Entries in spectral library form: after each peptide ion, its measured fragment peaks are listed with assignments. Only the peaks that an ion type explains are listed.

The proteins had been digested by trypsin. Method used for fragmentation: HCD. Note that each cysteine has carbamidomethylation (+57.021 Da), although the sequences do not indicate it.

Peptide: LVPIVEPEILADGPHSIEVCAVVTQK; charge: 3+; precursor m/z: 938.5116
  201.125|62 [internal-SI]
  211.144|951 [internal-PI]
  213.160|185 [b2]
  227.104|103 [internal-EP]
  229.119|79 [internal-VE]
  258.145|63 [y2-NH3]
  275.171|83 [y2]
  310.213|554 [b3]
  340.188|149 [internal-PEI]
  376.221|315 [y3]
  439.256|593 [internal-PIVE]
  475.289|162 [y4]
  574.360|63 [y5]
  639.335|176 [internal-PEILAD]
  645.390|55 [y6]
  762.897|201 [y14(2+)]
  805.425|117 [y7]
  820.417|70 [y15(2+)]
  855.927|116 [y16(2+)]
  867.793|65 [y24(3+)]
  868.129|193 [y24(3+) isotope]
  904.490|68 [y8]
  912.462|112 [y17(2+)]
  969.013|86 [y18(2+)]
  1033.542|191 [y9]
  1073.046|95 [y20-H2O(2+)]
  1082.071|999 [y20(2+)]
  1137.571|131 [y21-H2O(2+)]
  1138.086|146 [y21-NH3(2+)]
  1146.595|328 [y21(2+)]
  1187.611|60 [y22-NH3(2+)]
  1196.118|389 [y22(2+)]
  1233.653|131 [y11]
  1301.188|74 [y24(2+)]
  1301.685|155 [y24(2+) isotope]
  1524.794|216 [y14]
  1639.799|93 [y15]
  1710.869|107 [y16]
  1823.937|56 [y17]
  1824.939|77 [y17 isotope]
Certainty: 99%

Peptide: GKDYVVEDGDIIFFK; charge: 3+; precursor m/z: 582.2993
  186.124|198 [b2]
  221.129|214 [y3(2+)]
  283.140|255 [b3-H2O]
  294.182|999 [y2]
  301.151|258 [b3]
  378.168|150 [internal-DYV]
  441.252|639 [y3]
  464.215|180 [b4]
  535.289|176 [a5]
  554.333|433 [y4]
  563.280|559 [b5]
  662.354|270 [b6]
  667.420|287 [y5]
  782.455|180 [y6]
  839.468|287 [y7]
  954.493|393 [y8]
  1083.545|234 [y9]
Certainty: 99%